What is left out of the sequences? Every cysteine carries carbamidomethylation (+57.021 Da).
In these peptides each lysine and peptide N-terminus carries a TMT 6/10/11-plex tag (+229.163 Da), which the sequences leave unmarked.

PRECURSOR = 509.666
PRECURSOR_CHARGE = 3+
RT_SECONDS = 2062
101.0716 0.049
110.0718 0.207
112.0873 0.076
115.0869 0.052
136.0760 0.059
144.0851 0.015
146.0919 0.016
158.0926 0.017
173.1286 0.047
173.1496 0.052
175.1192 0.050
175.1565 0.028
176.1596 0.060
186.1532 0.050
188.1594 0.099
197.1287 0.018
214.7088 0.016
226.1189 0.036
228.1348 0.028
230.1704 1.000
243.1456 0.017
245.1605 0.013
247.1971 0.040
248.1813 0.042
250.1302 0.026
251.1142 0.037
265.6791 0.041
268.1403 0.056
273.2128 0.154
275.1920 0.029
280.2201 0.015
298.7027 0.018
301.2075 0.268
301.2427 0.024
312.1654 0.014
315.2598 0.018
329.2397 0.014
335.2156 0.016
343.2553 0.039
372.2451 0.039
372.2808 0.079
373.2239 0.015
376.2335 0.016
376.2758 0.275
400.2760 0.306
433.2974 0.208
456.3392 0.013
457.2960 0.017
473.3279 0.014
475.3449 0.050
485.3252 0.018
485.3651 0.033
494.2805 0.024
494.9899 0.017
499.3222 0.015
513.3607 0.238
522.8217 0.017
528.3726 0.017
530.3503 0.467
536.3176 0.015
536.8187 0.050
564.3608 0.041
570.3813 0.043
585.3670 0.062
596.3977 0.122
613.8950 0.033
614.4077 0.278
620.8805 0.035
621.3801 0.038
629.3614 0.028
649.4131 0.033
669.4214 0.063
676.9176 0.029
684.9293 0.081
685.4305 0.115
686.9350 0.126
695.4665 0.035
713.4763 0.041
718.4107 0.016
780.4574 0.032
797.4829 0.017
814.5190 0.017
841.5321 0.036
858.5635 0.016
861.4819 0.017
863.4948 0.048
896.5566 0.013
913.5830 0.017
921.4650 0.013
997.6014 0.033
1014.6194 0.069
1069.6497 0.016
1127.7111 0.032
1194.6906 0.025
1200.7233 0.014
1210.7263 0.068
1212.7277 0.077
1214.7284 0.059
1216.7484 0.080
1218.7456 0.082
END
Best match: AVITVQRPGK
Confidence in the match: 99%
Next best: none found
Modified residues: only the fixed ones
Chemical formula: C63[13C]8H125N17[15N]2O17
Calculated monoisotopic mass: 1525.9710 Da
Share of listed intensity explained: 60%
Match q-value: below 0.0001
Residues the ladder does not order: none
Ions assigned: 101.0716: imm Q, 112.0873: imm R-NH3, 228.1348: VQ internal, 230.1704: cleaved tag, 265.6791: y3²⁺, 273.2128: a1, 301.2075: b1, 335.2156: y4-NH3²⁺, 372.2808: a2, 376.2758: y1, 400.2760: b2, 433.2974: y2, 457.2960: y6²⁺, 485.3651: a3, 499.3222: b7²⁺, 513.3607: b3, 530.3503: y3, 564.3608: y8²⁺, 596.3977: b4-H2O, 613.8950: y9²⁺, 614.4077: b4, 669.4214: y4-NH3, 695.4665: b5-H2O, 713.4763: b5, 797.4829: y5-NH3, 841.5321: b6, 896.5566: y6-NH3, 913.5830: y6, 997.6014: y7-NH3, 1014.6194: y7, 1127.7111: y8

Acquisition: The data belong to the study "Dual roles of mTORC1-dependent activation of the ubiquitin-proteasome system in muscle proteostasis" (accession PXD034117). This sample is of Mus musculus origin. Conditions of this sample: material: skeletal muscle. Proteins were proteolysed with trypsin. Tandem mass spectra were obtained on Q Exactive HF.